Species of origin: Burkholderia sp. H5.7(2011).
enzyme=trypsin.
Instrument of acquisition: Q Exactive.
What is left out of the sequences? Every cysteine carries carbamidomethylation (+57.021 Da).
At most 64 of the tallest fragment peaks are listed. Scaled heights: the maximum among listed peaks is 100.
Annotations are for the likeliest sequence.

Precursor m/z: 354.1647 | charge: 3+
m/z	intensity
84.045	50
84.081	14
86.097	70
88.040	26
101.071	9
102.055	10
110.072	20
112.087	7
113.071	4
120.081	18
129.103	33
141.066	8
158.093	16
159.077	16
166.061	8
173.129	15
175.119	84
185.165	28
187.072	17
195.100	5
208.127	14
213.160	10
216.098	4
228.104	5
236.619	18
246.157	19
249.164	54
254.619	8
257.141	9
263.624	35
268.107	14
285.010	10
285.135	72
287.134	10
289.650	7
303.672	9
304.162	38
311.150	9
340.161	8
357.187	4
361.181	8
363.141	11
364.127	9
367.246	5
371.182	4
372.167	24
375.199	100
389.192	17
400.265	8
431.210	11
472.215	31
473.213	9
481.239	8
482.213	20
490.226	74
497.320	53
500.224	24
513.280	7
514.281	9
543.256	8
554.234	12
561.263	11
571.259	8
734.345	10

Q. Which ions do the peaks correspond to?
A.
mz,ion
375.199,y3
175.119,y1
490.226,y4
285.135,b2
84.045,immonium E-18
304.162,y2
472.215,y4-18
88.040,immonium D
500.224,b4
372.167,b3
110.072,immonium H
482.213,b4-18
120.081,immonium F
187.072,int(AD)
158.093,y1-17
159.077,int(AD-28)
554.234,b5-17
561.263,y5
102.055,immonium E
287.134,y2-17
257.141,a2
101.071,immonium Q
571.259,b5
543.256,y5-18
112.087,immonium R-17
357.187,y3-18
216.098,int(SQ)

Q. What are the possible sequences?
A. FHSQADAER, 0.99

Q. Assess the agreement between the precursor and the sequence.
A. Error -1.0 ppm vs. calculated m/z 354.1651.